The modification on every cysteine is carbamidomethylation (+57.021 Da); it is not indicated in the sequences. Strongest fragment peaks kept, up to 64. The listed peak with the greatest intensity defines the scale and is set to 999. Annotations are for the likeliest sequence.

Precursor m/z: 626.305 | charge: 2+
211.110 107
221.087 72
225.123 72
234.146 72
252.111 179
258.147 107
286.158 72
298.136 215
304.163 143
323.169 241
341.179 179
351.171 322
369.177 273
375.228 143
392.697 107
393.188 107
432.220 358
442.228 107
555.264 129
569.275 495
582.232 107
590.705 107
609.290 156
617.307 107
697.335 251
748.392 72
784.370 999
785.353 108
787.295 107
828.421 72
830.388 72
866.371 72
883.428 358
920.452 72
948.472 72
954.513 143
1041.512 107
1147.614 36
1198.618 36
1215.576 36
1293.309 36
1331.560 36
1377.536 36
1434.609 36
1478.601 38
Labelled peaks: b2 211.110; int. VSA 258.147; b3 298.136; y2 304.163; b4-18 351.171; b4 369.177; y3 432.220; y7^2 442.228; y4 569.275; p-18^2 617.307; y5 697.335; y6 784.370; y7 883.428; b9 948.472; y9 1041.512
Candidates:
  [Gln->pyro-Glu]-QVSAVSQHQER (0.99)
Elemental formula: C51H82N18O19; Intensity explained: 59%; Cleavages seen: 8 of 10; Neutral mass: 1250.595 Da

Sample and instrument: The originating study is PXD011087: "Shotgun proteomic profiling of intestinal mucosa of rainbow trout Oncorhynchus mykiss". The specimen is from Oncorhynchus mykiss. Rainbow trout were bath-exposed to Yersinia ruckeri biotype 1 (CSF007-82) or biotype 2 (A7959-11), or mock-exposed to sterile broth, and the posterior intestinal mucosa was sampled to profile proteome changes. Pools of three fish form three biological replicates per group; these runs are the information-dependent acquisition runs at 3 days post exposure. Conditions of this sample: material: posterior intestinal mucosa; treatment: Yersinia ruckeri biotype 2 (A7959-11) bath exposure; time: 3 days post exposure; extract: FASP tryptic digest. The proteins were cleaved with trypsin. The measurements were made on TripleTOF 5600.